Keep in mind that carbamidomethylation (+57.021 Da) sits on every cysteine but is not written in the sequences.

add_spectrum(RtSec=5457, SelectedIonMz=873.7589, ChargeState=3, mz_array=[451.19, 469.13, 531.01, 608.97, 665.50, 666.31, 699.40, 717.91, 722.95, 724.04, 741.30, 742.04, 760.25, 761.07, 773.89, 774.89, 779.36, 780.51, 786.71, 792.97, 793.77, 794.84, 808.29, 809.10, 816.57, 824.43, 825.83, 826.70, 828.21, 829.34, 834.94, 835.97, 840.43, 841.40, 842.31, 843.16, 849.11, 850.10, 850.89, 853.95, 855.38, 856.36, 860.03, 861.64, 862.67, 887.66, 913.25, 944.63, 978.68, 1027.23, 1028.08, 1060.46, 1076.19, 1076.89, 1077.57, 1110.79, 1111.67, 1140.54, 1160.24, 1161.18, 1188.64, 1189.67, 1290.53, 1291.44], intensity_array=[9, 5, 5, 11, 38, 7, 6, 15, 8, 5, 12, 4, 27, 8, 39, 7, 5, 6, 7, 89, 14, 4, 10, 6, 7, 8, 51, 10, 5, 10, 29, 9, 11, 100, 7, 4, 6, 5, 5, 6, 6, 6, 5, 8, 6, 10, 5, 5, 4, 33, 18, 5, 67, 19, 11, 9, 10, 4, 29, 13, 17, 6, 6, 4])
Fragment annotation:
y6+ 699.40
y9+ 1060.46
y10++ 608.97
y11++ 665.50
y12++ 722.95
y15++ 887.66
y18++ 1076.19
y18+++ 717.91
y19++ 1111.67
y20++ 1160.24
y20+++ 773.89
y21++ 1188.64
y21+++ 792.97
y22+++ 825.83
b6+ 469.13
b13+ 1290.53
y14-H2O++ 834.94
y17-H3PO4++ 978.68
b6-H2O+ 451.19
b12-H3PO4+ 1077.57
b16++ or b9-NH3+ 829.34
y18-H3PO4++ or y17++ 1027.23
precursor-H3PO4+++ 841.40
b13+ isotope 1291.44
Suggested sequence: GSVGPAPS(ph)LSELDLRPPS(ph)PINLSR (0.70); GSVGPAPSLS(ph)ELDLRPPS(ph)PINLSR (0.20); GSVGPAPS(ph)LSELDLRPPSPINLS(ph)R (0.05)
The fragments leave the site open.
Protein match: Proline-rich transmembrane protein 3 (Prrt3, Q6PE13) | Species: Mus musculus | Precursor neutral mass: 2618.255 Da

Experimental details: Sample from Mus musculus. Sample conditions: material: hippocampus; time: 9 months of age; extract: TiO2-enriched phosphopeptides. Enzyme used for proteolysis: trypsin. The instrument was LTQ Orbitrap Elite, and the fragmentation method was CID. The fragment scans are low resolution (about ±0.5 m/z).